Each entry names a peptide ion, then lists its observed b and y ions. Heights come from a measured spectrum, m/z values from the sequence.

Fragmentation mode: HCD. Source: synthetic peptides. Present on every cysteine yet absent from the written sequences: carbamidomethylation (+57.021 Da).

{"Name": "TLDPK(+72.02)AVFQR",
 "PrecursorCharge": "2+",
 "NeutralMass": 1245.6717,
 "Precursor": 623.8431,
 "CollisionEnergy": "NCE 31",
 "masses": [175.119, 215.139, 303.178, 314.171, 330.166, 410.737, 450.246, 459.264, 516.777, 549.314, 573.319, 620.352, 698.372, 797.440, 820.468, 917.520, 1032.547],
 "heights": [684, 733, 118, 37, 283, 9, 260, 999, 128, 103, 186, 426, 21, 44, 168, 853, 461],
 "ann": ["y1", "b2", "y2", "b5 2+", "b3", "y6 2+", "y3", "y7 2+", "y8 2+", "y4", "y9 2+", "y5", "b6", "b7", "y6", "y7", "y8"]}

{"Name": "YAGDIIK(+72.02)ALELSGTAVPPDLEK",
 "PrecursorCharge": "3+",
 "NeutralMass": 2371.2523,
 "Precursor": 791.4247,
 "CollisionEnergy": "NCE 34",
 "masses": [147.113, 235.108, 276.155, 292.129, 349.690, 389.239, 399.224, 407.156, 417.224, 452.742, 504.266, 509.284, 520.240, 573.806, 601.319, 630.348, 633.324, 673.864, 698.372, 788.417, 797.440, 833.440, 868.477, 886.477, 904.477, 969.525, 1017.562, 1026.547, 1113.579, 1113.581, 1146.604, 1259.688],
 "heights": [24, 59, 13, 22, 49, 26, 16, 76, 30, 25, 23, 9, 63, 23, 107, 14, 65, 10, 999, 9, 167, 53, 50, 14, 114, 41, 65, 59, 36, 36, 115, 20],
 "ann": ["y1", "b2", "y2", "b3", "y6 2+", "y3", "y7 2+", "b4", "b7 2+", "b8 2+", "y4", "b9 2+", "b5", "b10 2+", "y5", "b11 2+", "b6", "b12 2+", "y6", "b15 2+", "y7", "b7", "y8", "b17 2+", "b8", "y9", "b9", "y10", "y11", "b21 2+", "b10", "b11"]}

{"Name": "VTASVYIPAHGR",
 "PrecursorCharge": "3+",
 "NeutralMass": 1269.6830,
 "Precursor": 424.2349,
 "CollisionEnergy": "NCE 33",
 "masses": [175.119, 185.103, 201.123, 232.140, 269.148, 325.690, 359.193, 369.199, 440.236, 537.289, 650.373, 813.437, 912.505, 999.537],
 "heights": [159, 28, 91, 33, 139, 11, 21, 91, 86, 999, 161, 295, 50, 45],
 "ann": ["y1", "y3 2+", "b2", "y2", "y5 2+", "y6 2+", "b4", "y3", "y4", "y5", "y6", "y7", "y8", "y9"]}

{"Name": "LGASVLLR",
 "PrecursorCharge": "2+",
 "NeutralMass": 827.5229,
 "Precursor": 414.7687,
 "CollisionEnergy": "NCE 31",
 "masses": [171.113, 175.119, 242.150, 288.203, 294.197, 329.182, 358.227, 401.287, 428.250, 541.334, 587.388, 654.419, 715.446],
 "heights": [7, 221, 224, 145, 28, 21, 121, 1, 15, 7, 999, 2, 454],
 "ann": ["b2", "y1", "b3", "y2", "y5 2+", "b4", "y7 2+", "y3", "b5", "b6", "y5", "b7", "y7"]}

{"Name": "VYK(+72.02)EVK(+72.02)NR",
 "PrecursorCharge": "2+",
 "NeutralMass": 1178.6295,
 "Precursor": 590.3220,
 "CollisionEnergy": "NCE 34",
 "masses": [175.119, 263.139, 289.162, 459.256, 463.255, 489.278, 540.788, 588.346, 592.298, 717.389, 917.505, 1080.568],
 "heights": [416, 75, 101, 152, 115, 309, 56, 461, 31, 999, 982, 170],
 "ann": ["y1", "b2", "y2", "y6 2+", "b3", "y3", "y7 2+", "y4", "b4", "y5", "y6", "y7"]}

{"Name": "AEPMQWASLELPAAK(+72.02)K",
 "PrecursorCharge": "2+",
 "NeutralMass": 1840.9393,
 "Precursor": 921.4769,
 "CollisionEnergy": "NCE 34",
 "masses": [147.113, 201.087, 298.140, 347.229, 418.266, 489.303, 557.239, 586.356, 699.440, 743.318, 828.483, 941.567, 1028.599, 1099.636, 1285.715, 1413.774, 1544.814],
 "heights": [128, 103, 131, 303, 168, 43, 73, 999, 259, 57, 151, 112, 393, 412, 312, 56, 29],
 "ann": ["y1", "b2", "b3", "y2", "y3", "y4", "b5", "y5", "y6", "b6", "y7", "y8", "y9", "y10", "y11", "y12", "y13"]}

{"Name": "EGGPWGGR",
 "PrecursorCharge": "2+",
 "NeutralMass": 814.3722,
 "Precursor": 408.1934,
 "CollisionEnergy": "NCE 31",
 "masses": [175.119, 187.071, 232.140, 238.124, 244.093, 286.651, 289.162, 315.161, 343.672, 475.241, 527.225, 572.294, 584.246, 629.315, 641.268, 686.337],
 "heights": [219, 35, 107, 19, 19, 526, 999, 80, 8, 330, 3, 178, 2, 74, 1, 66],
 "ann": ["y1", "b2", "y2", "y4 2+", "b3", "y5 2+", "y3", "y6 2+", "y7 2+", "y4", "b5", "y5", "b6", "y6", "b7", "y7"]}

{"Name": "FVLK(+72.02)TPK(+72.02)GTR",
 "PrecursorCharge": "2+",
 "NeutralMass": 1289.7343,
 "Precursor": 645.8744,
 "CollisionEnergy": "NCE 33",
 "masses": [175.119, 247.144, 276.167, 315.682, 333.188, 360.228, 366.206, 466.264, 522.806, 533.304, 560.344, 630.357, 731.405, 931.521, 1044.605, 1143.673],
 "heights": [492, 580, 48, 64, 109, 54, 22, 27, 46, 33, 41, 901, 974, 746, 999, 31],
 "ann": ["y1", "b2", "y2", "y5 2+", "y3", "b3", "y6 2+", "y7 2+", "y8 2+", "y4", "b4", "y5", "y6", "y7", "y8", "y9"]}

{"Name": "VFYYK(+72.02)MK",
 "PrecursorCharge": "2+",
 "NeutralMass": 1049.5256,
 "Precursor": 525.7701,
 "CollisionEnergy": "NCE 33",
 "masses": [147.113, 247.144, 278.153, 478.269, 641.333, 804.396, 951.464],
 "heights": [160, 243, 132, 480, 522, 999, 385],
 "ann": ["y1", "b2", "y2", "y3", "y4", "y5", "y6"]}

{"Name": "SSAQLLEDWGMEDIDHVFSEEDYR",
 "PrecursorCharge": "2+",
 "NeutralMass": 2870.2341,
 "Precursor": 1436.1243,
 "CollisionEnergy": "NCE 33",
 "masses": [175.071, 175.119, 246.108, 338.182, 374.167, 453.209, 487.251, 582.252, 600.335, 711.294, 798.326, 945.395, 1044.463, 1181.522, 1296.549, 1409.633, 1524.660, 1841.765],
 "heights": [95, 191, 98, 999, 333, 102, 232, 88, 46, 58, 326, 421, 114, 324, 165, 135, 72, 78],
 "ann": ["b2", "y1", "b3", "y2", "b4", "y3", "b5", "y4", "b6", "y5", "y6", "y7", "y8", "y9", "y10", "y11", "y12", "y15"]}

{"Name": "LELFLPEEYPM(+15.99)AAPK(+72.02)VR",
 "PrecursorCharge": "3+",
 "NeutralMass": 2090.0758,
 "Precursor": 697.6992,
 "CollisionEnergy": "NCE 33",
 "masses": [175.119, 243.134, 274.187, 286.182, 321.700, 356.218, 357.219, 474.303, 479.263, 503.286, 560.795, 571.356, 616.370, 642.393, 689.837, 713.423, 713.430, 738.364, 860.466, 957.519, 971.508, 1120.582, 1249.625, 1378.660, 1378.667, 1475.720],
 "heights": [270, 664, 57, 79, 23, 391, 94, 25, 837, 173, 59, 999, 55, 220, 32, 650, 650, 83, 160, 664, 24, 82, 55, 30, 30, 31],
 "ann": ["y1", "b2", "y2", "y4 2+", "y5 2+", "b3", "y6 2+", "y3", "y8 2+", "b4", "y9 2+", "y4", "b5", "y5", "y11 2+", "b6", "y6", "y12 2+", "y7", "y8", "b8", "y9", "y10", "b11", "y11", "y12"]}

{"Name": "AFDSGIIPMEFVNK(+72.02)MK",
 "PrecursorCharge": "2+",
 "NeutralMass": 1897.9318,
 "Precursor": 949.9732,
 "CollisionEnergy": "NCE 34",
 "masses": [147.113, 219.113, 278.153, 334.140, 421.172, 478.193, 478.269, 591.277, 592.312, 598.296, 691.381, 704.361, 838.449, 967.492, 1098.532, 1195.585, 1308.669, 1421.753, 1478.775, 1565.807],
 "heights": [37, 91, 42, 127, 34, 194, 113, 213, 255, 35, 105, 27, 127, 94, 59, 999, 216, 23, 36, 9],
 "ann": ["y1", "b2", "y2", "b3", "b4", "b5", "y3", "b6", "y4", "y9 2+", "y5", "b7", "y6", "y7", "y8", "y9", "y10", "y11", "y12", "y13"]}

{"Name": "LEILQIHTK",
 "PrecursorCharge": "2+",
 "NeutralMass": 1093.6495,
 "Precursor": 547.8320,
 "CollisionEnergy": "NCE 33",
 "masses": [147.113, 243.134, 248.160, 356.218, 370.227, 385.219, 426.769, 469.302, 491.290, 498.303, 597.361, 626.362, 739.446, 847.504, 852.530, 981.573],
 "heights": [119, 999, 119, 192, 25, 333, 60, 23, 12, 196, 19, 334, 600, 15, 626, 183],
 "ann": ["y1", "b2", "y2", "b3", "y6 2+", "y3", "y7 2+", "b4", "y8 2+", "y4", "b5", "y5", "y6", "b7", "y7", "y8"]}